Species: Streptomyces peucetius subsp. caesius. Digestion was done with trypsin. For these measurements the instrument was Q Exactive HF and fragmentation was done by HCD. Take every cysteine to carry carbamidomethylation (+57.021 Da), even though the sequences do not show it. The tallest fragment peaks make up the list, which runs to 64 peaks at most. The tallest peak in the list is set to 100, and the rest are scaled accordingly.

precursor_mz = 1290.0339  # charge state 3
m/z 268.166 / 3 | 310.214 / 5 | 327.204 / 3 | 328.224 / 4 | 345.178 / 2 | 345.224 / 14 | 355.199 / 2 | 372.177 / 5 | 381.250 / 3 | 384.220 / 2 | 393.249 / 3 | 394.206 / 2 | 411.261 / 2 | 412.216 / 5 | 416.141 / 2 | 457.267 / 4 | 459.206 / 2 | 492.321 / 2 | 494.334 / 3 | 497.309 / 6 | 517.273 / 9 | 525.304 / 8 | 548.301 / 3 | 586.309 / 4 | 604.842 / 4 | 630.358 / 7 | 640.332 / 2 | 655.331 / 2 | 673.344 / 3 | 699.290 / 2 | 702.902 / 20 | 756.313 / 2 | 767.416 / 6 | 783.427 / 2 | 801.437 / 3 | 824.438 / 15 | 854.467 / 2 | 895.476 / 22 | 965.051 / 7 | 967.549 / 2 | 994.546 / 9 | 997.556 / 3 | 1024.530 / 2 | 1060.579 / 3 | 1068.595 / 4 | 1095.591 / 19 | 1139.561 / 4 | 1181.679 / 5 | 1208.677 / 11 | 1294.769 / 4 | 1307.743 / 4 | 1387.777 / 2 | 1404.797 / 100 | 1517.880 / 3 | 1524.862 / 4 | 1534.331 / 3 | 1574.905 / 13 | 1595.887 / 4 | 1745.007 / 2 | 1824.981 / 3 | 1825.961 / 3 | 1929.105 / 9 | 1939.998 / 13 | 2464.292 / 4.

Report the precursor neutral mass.
From (m/z − 1.00728) × 3 we get 3867.080 Da.

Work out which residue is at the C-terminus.
R, arginine.

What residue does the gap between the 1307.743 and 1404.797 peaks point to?
The difference is 97.054, which corresponds to proline (P), residue mass 97.053.

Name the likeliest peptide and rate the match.
#1 TILEESKPVALLTEAGGDDPSGLGIPVITVAGHLGDAVR: 99%

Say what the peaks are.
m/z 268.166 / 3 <int(PVA)> | 310.214 / 5 <b(3)-H2O> | 327.204 / 3 <?> | 328.224 / 4 <b(3)> | 345.178 / 2 <int(ESK)> | 345.224 / 14 <y(3)> | 355.199 / 2 <int(PSGL)> | 372.177 / 5 <int(LEE)> | 381.250 / 3 <int(PVAL)> | 384.220 / 2 <?> | 393.249 / 3 <?> | 394.206 / 2 <?> | 411.261 / 2 <int(PVIT)> | 412.216 / 5 <?> | 416.141 / 2 <?> | 457.267 / 4 <b(4)> | 459.206 / 2 <int(LEES)> | 492.321 / 2 <?> | 494.334 / 3 <int(PVALL)> | 497.309 / 6 <?> | 517.273 / 9 <y(5)> | 525.304 / 8 <int(PSGLGI)> | 548.301 / 3 <y(11)++> | 586.309 / 4 <b(5)> | 604.842 / 4 <y(12)++> | 630.358 / 7 <y(6)> | 640.332 / 2 <?> | 655.331 / 2 <b(6)-H2O> | 673.344 / 3 <b(6)> | 699.290 / 2 <?> | 702.902 / 20 <y(14)++> | 756.313 / 2 <?> | 767.416 / 6 <y(7)> | 783.427 / 2 <b(7)-H2O> | 801.437 / 3 <b(7)> | 824.438 / 15 <y(8)> | 854.467 / 2 <?> | 895.476 / 22 <y(9)> | 965.051 / 7 <y(20)++> | 967.549 / 2 <?> | 994.546 / 9 <y(10)> | 997.556 / 3 <b(9)> | 1024.530 / 2 <?> | 1060.579 / 3 <?> | 1068.595 / 4 <b(10)> | 1095.591 / 19 <y(11)> | 1139.561 / 4 <?> | 1181.679 / 5 <b(11)> | 1208.677 / 11 <y(12)> | 1294.769 / 4 <b(12)> | 1307.743 / 4 <y(13)> | 1387.777 / 2 <y(14)-NH3> | 1404.797 / 100 <y(14)> | 1517.880 / 3 <y(15)> | 1524.862 / 4 <b(14)> | 1534.331 / 3 <y(32)++> | 1574.905 / 13 <y(16)> | 1595.887 / 4 <b(15)> | 1745.007 / 2 <y(18)> | 1824.981 / 3 <?> | 1825.961 / 3 <?> | 1929.105 / 9 <y(20)> | 1939.998 / 13 <b(19)> | 2464.292 / 4 <b(25)>.

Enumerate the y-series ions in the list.
y3, y5, y6, y7, y8, y9, y10, y11, y12, y13, y14, y15, y16, y18, y20 and y32.